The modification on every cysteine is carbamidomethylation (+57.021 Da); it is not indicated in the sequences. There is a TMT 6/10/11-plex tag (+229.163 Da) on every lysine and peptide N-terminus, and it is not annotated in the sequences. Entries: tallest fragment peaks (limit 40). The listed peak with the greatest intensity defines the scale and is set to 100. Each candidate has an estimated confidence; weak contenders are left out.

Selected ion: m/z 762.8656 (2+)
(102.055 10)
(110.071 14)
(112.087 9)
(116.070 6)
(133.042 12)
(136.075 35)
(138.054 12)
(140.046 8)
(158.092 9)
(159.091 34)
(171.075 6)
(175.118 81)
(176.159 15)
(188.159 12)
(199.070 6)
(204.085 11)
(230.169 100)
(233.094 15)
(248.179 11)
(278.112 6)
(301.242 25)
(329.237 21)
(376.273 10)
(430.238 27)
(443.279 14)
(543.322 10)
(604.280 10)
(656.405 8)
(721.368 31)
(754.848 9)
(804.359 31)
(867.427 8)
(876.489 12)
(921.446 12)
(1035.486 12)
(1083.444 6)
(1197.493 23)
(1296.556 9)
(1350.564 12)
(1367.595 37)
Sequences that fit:
  VNYDAENWER [99%]
Elemental formula: C64[13C]4H98N17[15N]O22
Error: -2.7 ppm
Bond coverage: 6 of 9
Source protein: Aminopeptidase (NEMVEDRAFT_v1g102784, A7S394)
Observed mass: 1523.717 Da
Order not shown by the fragments: Y3-D4, A5-E6, W8-E9
Peak labels:
| m/z | ion |
|---|---|
| 102.055 | immonium E |
| 112.087 | immonium R-NH3 |
| 136.075 | immonium Y |
| 158.092 | y1-NH3 |
| 159.091 | immonium W |
| 175.118 | y1 |
| 230.169 | cleaved tag |
| 278.112 | internal NY |
| 301.242 | a1 |
| 329.237 | b1 |
| 443.279 | b2 |
| 604.280 | y4 |
| 721.368 | b4 |
| 804.359 | y6 |
| 921.446 | b6 |
| 1035.486 | b7 |

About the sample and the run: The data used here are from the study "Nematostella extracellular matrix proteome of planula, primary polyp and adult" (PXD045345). The biological source of the sample is Nematostella vectensis. The sample: material: decellularized mesoglea (extracellular matrix). Enzymatic digestion was performed using trypsin. The mass spectrometer used for acquisition was Q Exactive.